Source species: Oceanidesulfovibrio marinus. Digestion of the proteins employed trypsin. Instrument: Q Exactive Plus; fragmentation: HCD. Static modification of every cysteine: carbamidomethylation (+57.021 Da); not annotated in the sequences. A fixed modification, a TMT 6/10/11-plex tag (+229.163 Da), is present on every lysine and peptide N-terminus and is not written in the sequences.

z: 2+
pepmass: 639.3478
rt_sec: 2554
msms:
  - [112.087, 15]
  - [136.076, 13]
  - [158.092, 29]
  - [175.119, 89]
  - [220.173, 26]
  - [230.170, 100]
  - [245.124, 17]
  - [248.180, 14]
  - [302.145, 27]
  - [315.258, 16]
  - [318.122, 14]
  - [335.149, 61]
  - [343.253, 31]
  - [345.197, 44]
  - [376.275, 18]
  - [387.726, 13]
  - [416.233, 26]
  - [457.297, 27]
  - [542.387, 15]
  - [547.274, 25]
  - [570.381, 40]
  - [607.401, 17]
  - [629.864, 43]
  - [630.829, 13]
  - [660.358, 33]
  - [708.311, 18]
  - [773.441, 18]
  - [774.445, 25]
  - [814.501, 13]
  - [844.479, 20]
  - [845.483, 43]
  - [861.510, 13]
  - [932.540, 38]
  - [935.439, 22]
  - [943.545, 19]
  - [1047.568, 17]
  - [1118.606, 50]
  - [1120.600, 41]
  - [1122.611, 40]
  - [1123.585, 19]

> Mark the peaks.
230.170 = intact tag, 175.119 = y1, 335.149 = y2, 570.381 = b3, 343.253 = b1, 158.092 = y1-NH3, 457.297 = b2, 935.439 = y7, 943.545 = b6, 708.311 = y5, 315.258 = a1, 112.087 = Imm-R-NH3, 542.387 = a3, 318.122 = y2-NH3, 814.501 = b5, 630.829 = parent-NH3++

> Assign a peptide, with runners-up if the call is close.
LNLPFECR
Confidence: very high, 99%
Likely interfering peptide: DAMILALGSR, 2+, precursor 638.37. Ions: 416.233 = b2, 547.274 = b3, 660.358 = b4, 773.441 = b5, 844.479 = b6